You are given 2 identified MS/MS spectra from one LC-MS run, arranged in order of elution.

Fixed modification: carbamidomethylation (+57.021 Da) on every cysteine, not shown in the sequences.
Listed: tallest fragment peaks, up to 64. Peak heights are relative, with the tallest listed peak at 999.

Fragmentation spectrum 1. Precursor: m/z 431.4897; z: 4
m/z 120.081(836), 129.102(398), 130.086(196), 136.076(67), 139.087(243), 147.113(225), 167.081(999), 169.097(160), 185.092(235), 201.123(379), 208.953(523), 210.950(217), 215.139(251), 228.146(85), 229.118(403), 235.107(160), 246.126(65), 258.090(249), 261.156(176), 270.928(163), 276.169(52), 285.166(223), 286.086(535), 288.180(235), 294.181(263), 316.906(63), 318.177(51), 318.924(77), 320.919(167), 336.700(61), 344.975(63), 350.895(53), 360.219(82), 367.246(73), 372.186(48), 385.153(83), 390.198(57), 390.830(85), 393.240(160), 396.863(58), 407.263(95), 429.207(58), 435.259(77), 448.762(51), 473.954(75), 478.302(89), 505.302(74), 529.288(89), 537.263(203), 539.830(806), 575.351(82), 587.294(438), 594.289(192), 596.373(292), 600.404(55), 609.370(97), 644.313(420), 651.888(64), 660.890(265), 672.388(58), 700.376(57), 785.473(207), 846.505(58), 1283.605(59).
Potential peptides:
  (carb)-EMVELPLRHPALFK - 99%
Modified residues: carbamylation on the N-terminus; Share of listed intensity explained: 39%; Cleavages seen: 9 of 13; Stretches of unproven order: E1-M2, P6-H9
Peak assignments:
m/z 120.081(836) F immonium, 129.102(398) y1-H2O, 130.086(196) y1-NH3, 136.076(67) none, 139.087(243) none, 147.113(225) y1, 167.081(999) none, 169.097(160) none, 185.092(235) none, 201.123(379) none, 208.953(523) none, 210.950(217) none, 215.139(251) none, 228.146(85) none, 229.118(403) none, 235.107(160) none, 246.126(65) none, 258.090(249) none, 261.156(176) none, 270.928(163) none, 276.169(52) y2-H2O, 285.166(223) none, 286.086(535) b2-H2O, 288.180(235) y5²⁺, 294.181(263) y2, 316.906(63) none, 318.177(51) none, 318.924(77) none, 320.919(167) none, 336.700(61) none, 344.975(63) none, 350.895(53) none, 360.219(82) y9³⁺, 367.246(73) PLR internal, 372.186(48) none, 385.153(83) b3-H2O, 390.198(57) none, 390.830(85) none, 393.240(160) none, 396.863(58) none, 407.263(95) y3, 429.207(58) none, 435.259(77) none, 448.762(51) none, 473.954(75) y12³⁺, 478.302(89) y4, 505.302(74) none, 529.288(89) none, 537.263(203) none, 539.830(806) y9²⁺, 575.351(82) y5, 587.294(438) none, 594.289(192) none, 596.373(292) y10²⁺, 600.404(55) none, 609.370(97) none, 644.313(420) none, 651.888(64) y11-H2O²⁺, 660.890(265) y11²⁺, 672.388(58) PLRHPA internal, 700.376(57) none, 785.473(207) none, 846.505(58) none, 1283.605(59) none.

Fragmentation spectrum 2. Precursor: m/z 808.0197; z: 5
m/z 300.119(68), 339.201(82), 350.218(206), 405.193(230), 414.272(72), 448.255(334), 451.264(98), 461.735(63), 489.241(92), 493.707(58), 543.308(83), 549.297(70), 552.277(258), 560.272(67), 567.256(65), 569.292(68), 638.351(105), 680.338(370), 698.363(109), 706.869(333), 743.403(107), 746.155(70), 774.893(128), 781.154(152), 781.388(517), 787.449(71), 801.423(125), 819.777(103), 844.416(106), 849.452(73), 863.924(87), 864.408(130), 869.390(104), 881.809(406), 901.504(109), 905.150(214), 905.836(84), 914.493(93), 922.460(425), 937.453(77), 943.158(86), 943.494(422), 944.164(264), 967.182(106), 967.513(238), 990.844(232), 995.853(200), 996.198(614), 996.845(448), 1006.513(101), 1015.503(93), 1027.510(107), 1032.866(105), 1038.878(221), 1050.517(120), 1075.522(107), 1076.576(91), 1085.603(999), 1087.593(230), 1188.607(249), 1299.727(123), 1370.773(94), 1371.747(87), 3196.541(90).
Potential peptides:
  IHVSDQELQSANASVDDSRLEELKATLPSPDKLPGFK isolated at M+1 - 90%
Modified residues: none; Share of listed intensity explained: 46%; Cleavages seen: 13 of 36; Stretches of unproven order: I1-V3, S4-D5, S10-A11, A13-K24, T26-L27, P28-S29, P30-L33, P34-K37
Peak assignments:
m/z 300.119(68) SPD internal, 339.201(82) none, 350.218(206) b3, 405.193(230) b7²⁺, 414.272(72) LKAT internal, 448.255(334) y4, 451.264(98) y8²⁺, 461.735(63) b8²⁺, 489.241(92) none, 493.707(58) none, 543.308(83) y10²⁺, 549.297(70) none, 552.277(258) b5, 560.272(67) b10-H2O²⁺, 567.256(65) none, 569.292(68) none, 638.351(105) PSPDKL internal, 680.338(370) b6, 698.363(109) none, 706.869(333) none, 743.403(107) none, 746.155(70) none, 774.893(128) none, 781.154(152) none, 781.388(517) b15-H2O²⁺, 787.449(71) none, 801.423(125) none, 819.777(103) none, 844.416(106) none, 849.452(73) none, 863.924(87) none, 864.408(130) none, 869.390(104) none, 881.809(406) none, 901.504(109) y8, 905.150(214) y25³⁺, 905.836(84) none, 914.493(93) none, 922.460(425) b8, 937.453(77) none, 943.158(86) y26³⁺, 943.494(422) y26³⁺ isotope, 944.164(264) none, 967.182(106) none, 967.513(238) none, 990.844(232) none, 995.853(200) y28³⁺, 996.198(614) none, 996.845(448) none, 1006.513(101) none, 1015.503(93) none, 1027.510(107) none, 1032.866(105) none, 1038.878(221) none, 1050.517(120) b9, 1075.522(107) none, 1076.576(91) none, 1085.603(999) y10, 1087.593(230) none, 1188.607(249) none, 1299.727(123) y12, 1370.773(94) y13, 1371.747(87) none, 3196.541(90) none.

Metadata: This sample is of Homo sapiens origin. The study asks which proteins human primary monocyte-derived macrophages secrete in extracellular vesicles during influenza A virus infection. Vesicles were isolated from macrophage culture supernatants and analysed by LC-MS/MS. Experimental condition: material: extracellular vesicles from monocyte-derived macrophages. Proteolytic enzyme: trypsin. Peptide fragmentation: HCD.